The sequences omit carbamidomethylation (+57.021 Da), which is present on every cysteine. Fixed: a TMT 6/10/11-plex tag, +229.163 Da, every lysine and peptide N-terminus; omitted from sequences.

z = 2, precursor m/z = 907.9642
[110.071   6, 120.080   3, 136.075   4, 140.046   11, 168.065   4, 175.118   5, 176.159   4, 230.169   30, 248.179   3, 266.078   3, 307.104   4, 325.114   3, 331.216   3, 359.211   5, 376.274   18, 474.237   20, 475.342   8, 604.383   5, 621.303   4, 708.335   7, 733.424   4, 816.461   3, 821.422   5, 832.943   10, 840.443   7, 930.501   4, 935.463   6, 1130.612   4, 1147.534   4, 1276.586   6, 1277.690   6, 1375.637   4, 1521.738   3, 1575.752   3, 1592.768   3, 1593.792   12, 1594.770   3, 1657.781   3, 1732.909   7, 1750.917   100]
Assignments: 376.274 y1 +K, 475.342 y2 +V, 604.383 y3 +E, 733.424 y4 +E, 359.211 b1 +E, 474.237 b2 +D, 621.303 b3 +F, 708.335 b4 +S, 821.422 b5 +L, 935.463 b6 +N, 816.461 y5-CH4SO, 930.501 y6-CH4SO, 1130.612 y8-CH4SO, 1277.690 y9-CH4SO, 1147.534 b8-CH4SO, 1276.586 b9-CH4SO, 331.216 a1, 120.080 imm F, 230.169 whole tag
Matches:
- EDFSLNM(+15.99)EEVK	99%
Calculated monoisotopic mass: 1813.9174 Da
Intensity explained: 41%
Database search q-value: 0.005
Observed mass: 1813.914 Da
Order not fixed by the main ion series: none

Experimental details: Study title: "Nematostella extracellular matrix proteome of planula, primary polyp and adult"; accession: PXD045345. The sample originates from Nematostella vectensis. The proteins had been digested by trypsin. Data were collected on Q Exactive.